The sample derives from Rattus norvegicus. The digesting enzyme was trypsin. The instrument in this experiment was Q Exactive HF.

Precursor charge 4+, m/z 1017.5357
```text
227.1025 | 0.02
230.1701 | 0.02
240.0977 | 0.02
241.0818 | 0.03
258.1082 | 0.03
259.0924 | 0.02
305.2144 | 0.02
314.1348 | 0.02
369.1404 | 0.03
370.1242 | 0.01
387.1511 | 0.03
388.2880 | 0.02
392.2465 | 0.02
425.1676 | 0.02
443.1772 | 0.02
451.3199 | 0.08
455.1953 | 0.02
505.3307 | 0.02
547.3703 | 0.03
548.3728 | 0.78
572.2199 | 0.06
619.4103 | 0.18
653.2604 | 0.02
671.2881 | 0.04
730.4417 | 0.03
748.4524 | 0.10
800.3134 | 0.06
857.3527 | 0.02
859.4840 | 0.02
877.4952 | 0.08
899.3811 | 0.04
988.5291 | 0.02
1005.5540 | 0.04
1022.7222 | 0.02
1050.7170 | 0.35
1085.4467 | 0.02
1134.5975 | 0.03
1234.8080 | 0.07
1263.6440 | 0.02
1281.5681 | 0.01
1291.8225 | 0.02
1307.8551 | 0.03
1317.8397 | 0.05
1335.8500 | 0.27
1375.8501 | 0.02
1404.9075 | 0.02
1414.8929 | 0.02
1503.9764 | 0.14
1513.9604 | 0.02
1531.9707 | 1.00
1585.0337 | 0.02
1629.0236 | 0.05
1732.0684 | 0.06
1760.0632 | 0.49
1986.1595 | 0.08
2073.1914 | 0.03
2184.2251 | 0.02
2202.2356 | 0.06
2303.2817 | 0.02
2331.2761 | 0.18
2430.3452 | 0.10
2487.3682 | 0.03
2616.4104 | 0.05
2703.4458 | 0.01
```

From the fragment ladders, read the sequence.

For precursor m/z 1017.5357 and charge 4+: neutral mass 4066.114 Da.

y ions read from the C-terminal end; the starting point is water plus a proton (19.018):
y1 451.3199: +432.3021 = K(+304.21)
y2 548.3728: +97.0529 = P
y3 619.4103: +71.0375 = A
y4 748.4524: +129.0421 = E
y5 877.4952: +129.0428 = E
y6 1005.5540: +128.0588 = Q
y7 1134.5975: +129.0435 = E
y8 1263.6440: +129.0465 = E
Gap from the last y ion to MH+: 2803.48 = a gap, not read here

Reading from the N-terminal end, the b series starts at a proton (1.007):
b1 392.2465: +391.2392 = S with the terminal +304.21
b2 505.3307: +113.0842 = L/I
b4 1050.7170: +545.3863 = perhaps K(+304.21) + L/I (order unknown)
b6 1234.8080: +184.0910 = perhaps P + S (order unknown)
b7 1335.8500: +101.0420 = T
b9 1531.9707: +196.1207 = perhaps P + V (order unknown)
b10 1629.0236: +97.0529 = P
b11 1760.0632: +131.0396 = M
b13 1986.1595: +226.0963 = perhaps E + P (order unknown)
b14 2073.1914: +87.0319 = S
b15 2202.2356: +129.0442 = E
b16 2331.2761: +129.0405 = E
b17 2430.3452: +99.0691 = V
b18 2487.3682: +57.0230 = G
b19 2616.4104: +129.0422 = E
b20 2703.4458: +87.0354 = S

b 2703.4458 plus y 1263.6440 differs from the neutral mass plus two protons by 101.04 = T

Putting the steps together: [TMTpro]-SL<gap 545.3863><gap 184.0910>T<gap 196.1207>PM<gap 226.0963>SEEVGESTEEQEEAPK[TMTpro]. This is not a full sequence. Mass does not tell L from I, so L stands for either.

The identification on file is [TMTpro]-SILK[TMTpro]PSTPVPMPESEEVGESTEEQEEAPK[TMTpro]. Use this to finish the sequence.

The gap of 545.3863 is LK[TMTpro], calculated 545.386.
The gap of 184.0910 is PS, calculated 184.085.
The gap of 196.1207 is PV, calculated 196.121.
The gap of 226.0963 is PE, calculated 226.095.
Total: 4066.113 Da calculated, 4066.114 Da from the precursor.

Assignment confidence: 0.99
Matched peaks:
- 227.1025: internal PE
- 240.0977: internal EQ-H2O
- 241.0818: internal EE-H2O
- 258.1082: internal EQ
- 259.0924: internal EE
- 305.2144: intact tag
- 314.1348: internal PES
- 369.1404: internal EEQ-H2O
- 387.1511: internal EEQ
- 392.2465: b1
- 443.1772: internal PESE
- 451.3199: y1
- 455.1953: internal PMPE
- 505.3307: b2
- 548.3728: y2
- 572.2199: internal PESEE
- 619.4103: y3
- 671.2881: internal PESEEV
- 730.4417: y4-H2O
- 748.4524: y4
- 859.4840: y5-H2O
- 877.4952: y5
- 988.5291: y6-NH3
- 1005.5540: y6
- 1022.7222: a4
- 1050.7170: b4
- 1134.5975: y7
- 1234.8080: b6
- 1263.6440: y8
- 1307.8551: a7
- 1317.8397: b7-H2O
- 1335.8500: b7
- 1414.8929: b8-H2O
- 1503.9764: a9
- 1513.9604: b9-H2O
- 1531.9707: b9
- 1629.0236: b10
- 1732.0684: a11
- 1760.0632: b11
- 1986.1595: b13
- 2073.1914: b14
- 2184.2251: b15-H2O
- 2202.2356: b15
- 2303.2817: a16
- 2331.2761: b16
- 2430.3452: b17
- 2487.3682: b18
- 2616.4104: b19
- 2703.4458: b20